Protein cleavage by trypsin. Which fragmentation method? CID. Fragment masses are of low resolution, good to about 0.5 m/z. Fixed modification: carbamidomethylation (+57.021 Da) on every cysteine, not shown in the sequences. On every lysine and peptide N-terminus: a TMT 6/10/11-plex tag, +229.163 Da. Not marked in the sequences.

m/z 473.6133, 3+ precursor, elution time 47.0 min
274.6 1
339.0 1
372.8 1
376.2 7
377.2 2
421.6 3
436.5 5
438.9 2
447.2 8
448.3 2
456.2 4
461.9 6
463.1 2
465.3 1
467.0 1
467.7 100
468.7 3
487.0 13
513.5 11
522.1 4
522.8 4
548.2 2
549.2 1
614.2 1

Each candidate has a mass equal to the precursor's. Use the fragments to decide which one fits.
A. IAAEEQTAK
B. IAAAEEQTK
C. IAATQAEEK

A (IAAEEQTAK). b and y ions that find a matching peak: 7 for A, 2 for B and 2 for C.

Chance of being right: 0.99
Interpreted peaks: 376.2 y1, 377.2 y1 13C, 447.2 y2, 448.3 y2 13C, 487.0 b7 2+, 513.5 b8-H2O 2+, 522.1 b8 2+, 548.2 y3, 549.2 y3 13C